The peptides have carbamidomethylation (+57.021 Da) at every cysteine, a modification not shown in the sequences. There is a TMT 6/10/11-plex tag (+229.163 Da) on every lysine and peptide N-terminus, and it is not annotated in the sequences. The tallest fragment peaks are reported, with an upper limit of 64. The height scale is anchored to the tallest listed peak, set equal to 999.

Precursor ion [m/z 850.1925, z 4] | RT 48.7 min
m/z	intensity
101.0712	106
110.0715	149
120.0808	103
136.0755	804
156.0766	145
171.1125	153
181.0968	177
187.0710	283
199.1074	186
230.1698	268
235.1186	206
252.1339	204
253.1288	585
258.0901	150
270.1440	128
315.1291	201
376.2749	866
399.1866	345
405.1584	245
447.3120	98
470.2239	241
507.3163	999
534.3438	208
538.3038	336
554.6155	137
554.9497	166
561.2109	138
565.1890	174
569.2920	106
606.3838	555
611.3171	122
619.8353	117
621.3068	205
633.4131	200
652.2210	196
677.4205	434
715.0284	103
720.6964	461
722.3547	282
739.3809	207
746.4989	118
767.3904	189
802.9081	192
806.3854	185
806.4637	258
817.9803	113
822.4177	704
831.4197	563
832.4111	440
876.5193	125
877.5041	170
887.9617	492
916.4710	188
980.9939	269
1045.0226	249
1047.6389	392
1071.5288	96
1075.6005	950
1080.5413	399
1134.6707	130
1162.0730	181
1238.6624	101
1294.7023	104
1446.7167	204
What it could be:
#1 VFVGMLHGGTGTM(ox)AGLGEQAYPTAEAVMK - 0.90
#2 VFVGM(ox)LHGGTGTMAGLGEQAYPTAEAVMK - 0.05
The fragments leave the site open.
PTMs: oxidation on M13 | Mass error: +3.6 ppm | Protein's organism: Oceanidesulfovibrio marinus | Stretches of unproven order: V1-L6, H7-M13, P22-T23
Interpreted peaks (best match):
y1	376.2749
y2	507.3163
y3	606.3838
y4	677.4205
y5	806.4637
y6	877.5041
y8	1075.6005
y8^2	538.3038
y9	1238.6624
y9^2	619.8353
b6	876.5193
b13^2	767.3904
b14^2	802.9081
b15^2	831.4197
b16^2	887.9617
b17^2	916.4710
b18^2	980.9939
b19^2	1045.0226
b20^2	1080.5413
b21^2	1162.0730
y9-17^2	611.3171
b15-18^2	822.4177
b20-18^2	1071.5288
internal GL	171.1125
internal PT-18	181.0968
internal GE	187.0710
internal PT	199.1074
internal PTA-18	252.1339
internal PTA	270.1440
internal GEQ	315.1291
internal PTAE	399.1866
internal PTAEA	470.2239
internal PTAEAV	569.2920
imm(Q)	101.0712
imm(H)	110.0715
imm(F)	120.0808
imm(Y)	136.0755
cleaved tag	230.1698

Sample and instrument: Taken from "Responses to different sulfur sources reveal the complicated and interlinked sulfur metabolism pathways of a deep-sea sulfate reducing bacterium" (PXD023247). The sample analysed here came from Oceanidesulfovibrio marinus. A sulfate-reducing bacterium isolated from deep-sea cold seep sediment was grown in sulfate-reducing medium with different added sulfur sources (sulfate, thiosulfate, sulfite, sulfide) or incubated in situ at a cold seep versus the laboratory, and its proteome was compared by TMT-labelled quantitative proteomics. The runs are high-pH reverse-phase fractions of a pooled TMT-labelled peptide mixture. Sample conditions: run type: fraction series; strain: CS1; material: cells. Peptides were produced with trypsin as the protease. The measurements used Q Exactive Plus as the mass spectrometer and HCD for fragmentation.